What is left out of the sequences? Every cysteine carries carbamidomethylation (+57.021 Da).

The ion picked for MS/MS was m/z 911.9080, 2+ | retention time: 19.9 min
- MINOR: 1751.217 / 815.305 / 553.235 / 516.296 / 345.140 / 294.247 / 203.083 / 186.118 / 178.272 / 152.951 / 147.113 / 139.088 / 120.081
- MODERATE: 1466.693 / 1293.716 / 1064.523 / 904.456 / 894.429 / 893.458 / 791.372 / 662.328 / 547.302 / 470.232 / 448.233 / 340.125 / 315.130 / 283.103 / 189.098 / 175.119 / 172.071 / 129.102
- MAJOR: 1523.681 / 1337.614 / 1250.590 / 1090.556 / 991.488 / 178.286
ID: GNQGESCVSLEDVCLR
Assignment confidence: near certain, 99%
Modified residues: only the fixed ones; Monoisotopic mass: 1821.7985 Da; Precursor error: +1.6 ppm; Share of listed intensity explained: 69%; Bonds covered: 12 of 15; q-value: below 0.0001; From protein: RIKEN cDNA 1700020N01 gene (1700020N01Rik, Q8CF20); Protein positions: 6-21; Neutral mass: 1821.801 Da; Order not shown by the fragments: G1-N2, G4-E5, C14-L15
Peak identities: b2 (172.071), y1 (175.119), b3-NH3 (283.103), internal QGE (315.130), b4-NH3 (340.125), y3 (448.233), y4 (547.302), y5 (662.328), y6 (791.372), b8-NH3 (815.305), y7 (904.456), y8 (991.488), y9 (1090.556), y10 (1250.590), y11 (1337.614), y13 (1523.681)

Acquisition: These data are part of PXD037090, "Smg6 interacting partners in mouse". Sampled organism(s): Mus musculus. Sample details: material: chromatoid body from testis; genotype: Smg6 germ-cell conditional knockout (Ngn3-Cre); extract: DDX4 immunoprecipitation (chromatoid body isolation). Digestion protease: trypsin. MS instrument: LTQ Orbitrap Elite | fragmentation: HCD.